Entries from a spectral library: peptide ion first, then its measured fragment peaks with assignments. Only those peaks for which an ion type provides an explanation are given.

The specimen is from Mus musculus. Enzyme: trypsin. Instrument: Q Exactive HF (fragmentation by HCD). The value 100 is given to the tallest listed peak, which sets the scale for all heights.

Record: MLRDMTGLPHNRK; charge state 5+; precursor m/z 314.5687
104.053	41	M immonium
110.072	39	H immonium
129.102	24	y1-18
130.086	9	y1-17
147.113	15	y1
217.137	5	a2
217.795	11	y5^3
277.662	51	y4^2
326.188	100	y5^2
385.220	29	internal LRD
403.185	6	b7^2
411.242	10	y7^2
461.765	8	y8^2
516.260	13	b4
554.318	34	y4
651.369	28	y5
P(correct): 99%

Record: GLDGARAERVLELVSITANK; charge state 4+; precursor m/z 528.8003
102.056	7	E immonium
129.102	35	y1-18
130.086	9	y1-17
143.118	61	a2
147.113	20	y1
171.113	16	b2
173.091	4	internal TA
173.129	20	internal SI-28
187.144	10	internal IT-28
201.123	11	internal SI
215.139	8	internal IT
243.136	4	internal LE
244.131	8	y2-17
261.156	23	y2
332.194	13	y3
433.240	41	y4
546.326	11	y5
609.685	18	y17^3
633.357	45	y6
634.343	100	b12^2
648.027	49	y18^3
690.883	87	b13^2
732.423	4	y7
740.418	21	b14^2
774.931	18	b15-18^2
783.936	24	b15^2
P(correct): 99%